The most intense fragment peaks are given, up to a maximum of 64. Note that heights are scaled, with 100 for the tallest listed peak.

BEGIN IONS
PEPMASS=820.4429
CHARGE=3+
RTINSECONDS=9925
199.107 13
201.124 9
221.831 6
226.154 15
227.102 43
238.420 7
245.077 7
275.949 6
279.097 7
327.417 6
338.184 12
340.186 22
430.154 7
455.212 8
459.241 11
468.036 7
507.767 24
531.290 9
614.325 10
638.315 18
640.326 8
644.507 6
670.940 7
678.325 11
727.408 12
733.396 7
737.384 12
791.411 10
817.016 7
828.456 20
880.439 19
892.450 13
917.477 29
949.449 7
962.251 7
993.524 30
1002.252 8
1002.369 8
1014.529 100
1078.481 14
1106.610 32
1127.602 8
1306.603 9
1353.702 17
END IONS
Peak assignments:
733.40,y6
917.48,y8
459.24,y8(2+)
1014.53,y9
507.77,y9(2+)
1127.60,y10
1353.70,y12
226.15,b2
880.44,b8
993.52,b9
1106.61,b10
199.11,internal PE-CO
227.10,internal PE
245.08,internal DE
340.19,internal PEI
455.21,internal PEID
638.32,internal PPSVQE
640.33,internal PSVQEV
Candidates, best first:
1) PKPEIDEALLPELPPSVQEVMK	90%
Modifications: none
Precursor mass error: +1.6 ppm
Matched intensity: 63%
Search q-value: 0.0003
Organism: Chlorobaculum tepidum
Precursor neutral mass: 2458.307 Da
Residues whose order the peaks leave open: P1-K2, P3-A8, P11-E12, P15-S16, V17-K22

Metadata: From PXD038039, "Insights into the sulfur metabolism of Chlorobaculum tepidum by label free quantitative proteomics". Sample species: Chlorobaculum tepidum TLS. Sample details: material: whole cell lysate; time: 40 hours post incubation. The peptides come from proteins digested with trypsin. Ion dissociation was performed by HCD.